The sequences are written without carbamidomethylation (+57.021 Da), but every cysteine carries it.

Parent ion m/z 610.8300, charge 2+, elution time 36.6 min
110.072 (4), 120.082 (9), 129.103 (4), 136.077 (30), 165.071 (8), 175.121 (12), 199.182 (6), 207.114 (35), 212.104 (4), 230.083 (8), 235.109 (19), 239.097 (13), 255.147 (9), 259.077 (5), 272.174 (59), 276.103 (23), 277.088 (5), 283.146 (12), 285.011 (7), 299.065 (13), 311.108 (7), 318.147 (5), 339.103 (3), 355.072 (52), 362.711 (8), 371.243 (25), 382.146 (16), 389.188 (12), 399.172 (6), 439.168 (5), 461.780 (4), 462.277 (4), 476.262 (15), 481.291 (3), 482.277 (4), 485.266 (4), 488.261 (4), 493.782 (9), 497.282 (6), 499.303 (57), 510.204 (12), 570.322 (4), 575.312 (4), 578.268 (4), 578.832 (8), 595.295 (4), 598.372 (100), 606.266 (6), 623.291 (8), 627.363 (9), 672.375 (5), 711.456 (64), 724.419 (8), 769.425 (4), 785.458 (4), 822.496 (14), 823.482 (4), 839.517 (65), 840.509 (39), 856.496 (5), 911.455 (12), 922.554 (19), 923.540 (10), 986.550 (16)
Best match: AYM(ox)QLVQVPR - firm
Mods: oxidation on M3
Molecular formula: C54H89N15O15S
Calculated mass: 1219.6383 Da
Precursor error: +5.8 ppm
Explained intensity: 69%
Cleavages seen: 9 of 9
Source protein: Radial spoke head 14 homolog (RSPH14, Q9UHP6)
Protein positions: 131-140
Neutral mass: 1219.645 Da
Order not fixed by the main ion series: none
Peak identities: 175.121 y1, 272.174 y2, 371.243 y3, 499.303 y4, 598.372 y5, 711.456 y6, 839.517 y7, 986.550 y8, 493.782 y8++, 575.312 y9++, 235.109 b2, 382.146 b3, 510.204 b4, 623.291 b5, 255.147 y2-NH3, 481.291 y4-H2O, 482.277 y4-NH3, 822.496 y7-NH3, 922.554 y8-CH4SO, 461.780 y8-CH4SO++, 485.266 y8-NH3++, 318.147 b3-CH4SO, 606.266 b5-NH3, 207.114 a2, 595.295 a5, 578.832 precursor-CH4SO++, 276.103 internal M(ox)Q, 311.108 internal YM(ox), 389.188 internal M(ox)QL, 439.168 internal YM(ox)Q, 488.261 internal M(ox)QLV, 136.077 Imm-Y

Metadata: Organism(s): Homo sapiens. The enzyme used for digestion was trypsin. For these spectra the fragmentation method was HCD.